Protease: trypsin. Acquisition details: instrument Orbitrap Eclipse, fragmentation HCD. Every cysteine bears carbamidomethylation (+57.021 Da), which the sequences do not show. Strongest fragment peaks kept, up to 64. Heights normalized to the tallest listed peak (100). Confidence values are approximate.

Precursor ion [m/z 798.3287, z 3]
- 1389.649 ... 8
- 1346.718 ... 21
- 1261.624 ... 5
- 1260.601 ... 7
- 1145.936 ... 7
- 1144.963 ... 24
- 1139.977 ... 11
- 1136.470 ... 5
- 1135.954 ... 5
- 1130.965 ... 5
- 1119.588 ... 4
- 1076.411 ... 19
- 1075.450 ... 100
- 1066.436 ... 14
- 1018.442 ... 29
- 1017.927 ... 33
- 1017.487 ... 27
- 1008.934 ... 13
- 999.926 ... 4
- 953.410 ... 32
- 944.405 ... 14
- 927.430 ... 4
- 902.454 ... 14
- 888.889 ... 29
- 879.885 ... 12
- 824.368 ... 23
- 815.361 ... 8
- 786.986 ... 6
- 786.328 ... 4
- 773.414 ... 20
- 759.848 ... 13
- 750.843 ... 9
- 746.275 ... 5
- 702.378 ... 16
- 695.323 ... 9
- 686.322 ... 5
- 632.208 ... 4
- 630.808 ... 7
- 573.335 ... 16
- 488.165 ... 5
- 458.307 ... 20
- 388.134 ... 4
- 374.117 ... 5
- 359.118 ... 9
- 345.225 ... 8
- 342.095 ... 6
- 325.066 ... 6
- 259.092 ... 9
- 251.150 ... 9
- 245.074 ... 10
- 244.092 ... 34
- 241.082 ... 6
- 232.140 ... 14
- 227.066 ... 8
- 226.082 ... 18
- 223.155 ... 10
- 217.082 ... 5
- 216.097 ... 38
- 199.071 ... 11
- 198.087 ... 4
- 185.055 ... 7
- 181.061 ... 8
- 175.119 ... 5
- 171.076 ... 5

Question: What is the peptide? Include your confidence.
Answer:
1. NEDEEEEEEDKDEAEDLLGR (99%)

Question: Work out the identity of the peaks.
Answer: 175.119 [y1]; 216.097 [a2]; 217.082 [int. ED-CO]; 226.082 [b2-H2O]; 227.066 [b2-NH3]; 232.140 [y2]; 241.082 [int. EE-H2O]; 244.092 [b2]; 245.074 [int. ED]; 259.092 [int. EE]; 342.095 [b3-NH3]; 345.225 [y3]; 359.118 [b3]; 374.117 [int. EDE]; 388.134 [int. EEE]; 458.307 [y4]; 488.165 [b4]; 573.335 [y5]; 630.808 [y11 2+]; 686.322 [y12-H2O 2+]; 695.323 [y12 2+]; 702.378 [y6]; 750.843 [y13-H2O 2+]; 759.848 [y13 2+]; 773.414 [y7]; 815.361 [y14-H2O 2+]; 824.368 [y14 2+]; 879.885 [y15-H2O 2+]; 888.889 [y15 2+]; 902.454 [y8]; 944.405 [y16-H2O 2+]; 953.410 [y16 2+]; 1008.934 [y17-H2O 2+]; 1017.487 [y9]; 1017.927 [y17 2+]; 1066.436 [y18-H2O 2+]; 1075.450 [y18 2+]; 1130.965 [y19-H2O 2+]; 1139.977 [y19 2+]; 1260.601 [y11]; 1389.649 [y12]

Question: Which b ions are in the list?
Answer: b2, b3 and b4.

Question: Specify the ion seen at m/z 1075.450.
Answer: Assignment for m/z 1075.450: y18 2+, i.e. the last 18 residues (DEEEEEEDKDEAEDLLGR), charge 2+.

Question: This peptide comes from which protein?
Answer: FACT complex subunit (Supt16h, A0A8C2M120), residues 434 to 453 (not unique: other genes encoding it, 2).